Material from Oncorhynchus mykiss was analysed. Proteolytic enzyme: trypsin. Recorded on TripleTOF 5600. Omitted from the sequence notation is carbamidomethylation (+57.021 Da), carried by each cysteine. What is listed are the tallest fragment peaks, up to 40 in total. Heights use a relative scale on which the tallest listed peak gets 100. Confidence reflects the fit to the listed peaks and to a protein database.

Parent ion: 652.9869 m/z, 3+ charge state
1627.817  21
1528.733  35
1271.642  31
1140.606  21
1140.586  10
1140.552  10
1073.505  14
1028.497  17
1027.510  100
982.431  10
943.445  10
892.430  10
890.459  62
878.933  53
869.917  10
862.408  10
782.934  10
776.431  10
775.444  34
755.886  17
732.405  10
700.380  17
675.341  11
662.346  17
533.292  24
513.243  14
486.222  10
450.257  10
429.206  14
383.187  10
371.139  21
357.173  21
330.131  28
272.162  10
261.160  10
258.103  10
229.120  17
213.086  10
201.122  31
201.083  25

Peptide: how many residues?
The peptide has 17 residues.

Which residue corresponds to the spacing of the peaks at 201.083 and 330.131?
Gap 129.048: glutamate (E), residue mass 129.043.

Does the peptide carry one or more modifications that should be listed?
Nope.

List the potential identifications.
1. AEEVEQMIHDLESSIAR - firm, 99%

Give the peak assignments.
201.083 [b2]; 201.122 [internal SI]; 229.120 [internal EV]; 272.162 [internal SIA]; 330.131 [b3]; 429.206 [b4]; 486.222 [internal EVEQ]; 662.346 [y6]; 775.444 [y7]; 869.917 [y15-18^2+]; 878.933 [y15^2+]; 890.459 [y8]; 943.445 [y16^2+]; 1027.510 [y9]; 1140.606 [y10]; 1271.642 [y11]; 1528.733 [y13]; 1627.817 [y14]

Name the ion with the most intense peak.
Peak m/z 1027.510 -> y9: the last 9 residues (HDLESSIAR), charge 1+.

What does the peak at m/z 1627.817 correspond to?
Ion: y14. m/z: 1627.817. Corresponds to the last 14 residues (VEQMIHDLESSIAR), charge 1+.